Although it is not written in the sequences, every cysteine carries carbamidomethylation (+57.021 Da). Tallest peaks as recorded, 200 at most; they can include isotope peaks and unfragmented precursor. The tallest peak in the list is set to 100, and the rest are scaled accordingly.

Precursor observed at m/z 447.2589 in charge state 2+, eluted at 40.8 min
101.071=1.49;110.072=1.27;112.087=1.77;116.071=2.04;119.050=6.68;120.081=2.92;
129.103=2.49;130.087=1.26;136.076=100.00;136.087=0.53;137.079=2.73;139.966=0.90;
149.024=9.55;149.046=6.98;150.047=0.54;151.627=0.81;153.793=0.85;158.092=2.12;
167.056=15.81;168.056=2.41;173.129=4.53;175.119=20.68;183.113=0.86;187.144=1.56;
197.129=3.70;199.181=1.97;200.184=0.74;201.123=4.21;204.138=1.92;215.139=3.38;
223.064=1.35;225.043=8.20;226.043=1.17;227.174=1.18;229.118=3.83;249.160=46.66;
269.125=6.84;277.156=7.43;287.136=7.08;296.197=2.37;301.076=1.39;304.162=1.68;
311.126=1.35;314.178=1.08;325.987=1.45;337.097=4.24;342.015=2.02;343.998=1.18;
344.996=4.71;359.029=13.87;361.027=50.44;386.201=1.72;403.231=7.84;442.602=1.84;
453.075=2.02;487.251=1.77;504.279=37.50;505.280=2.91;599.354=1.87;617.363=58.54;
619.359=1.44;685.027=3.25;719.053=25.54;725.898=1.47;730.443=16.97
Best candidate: YLITVER
Posterior probability: 99%
Other possibilities: nothing close
Mods: none; Mass error: +1.6 ppm; Intensity explained: 64%; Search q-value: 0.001; Observed mass: 892.503 Da
Fragment assignments: 136.076: immonium Y | 617.363: y5+ | 249.160: a2+ | 504.279: y4+ | 175.119: y1+ | 730.443: y6+ | 403.231: y3+ | 277.156: b2+ | 287.136: y2-NH3+ | 173.129: internal TV-CO | 201.123: internal TV | 229.118: internal VE | 197.129: internal IT-H2O | 215.139: internal IT | 505.280: y4+ isotope | 137.079: immonium Y isotope | 158.092: y1-NH3+ | 199.181: internal LI-CO | 599.354: y5-H2O+ | 487.251: y4-NH3+ | 112.087: immonium R-NH3 | 386.201: y3-NH3+ | 304.162: y2+ | 187.144: internal IT-CO | 227.174: internal LI | 183.113: internal TV-H2O

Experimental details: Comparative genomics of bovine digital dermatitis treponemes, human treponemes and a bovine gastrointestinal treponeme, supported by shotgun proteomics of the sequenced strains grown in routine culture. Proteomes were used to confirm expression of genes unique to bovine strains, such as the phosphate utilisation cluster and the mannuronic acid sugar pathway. Conditions of this sample: material: cell pellet. The digest was prepared with trypsin. The data come from Q Exactive.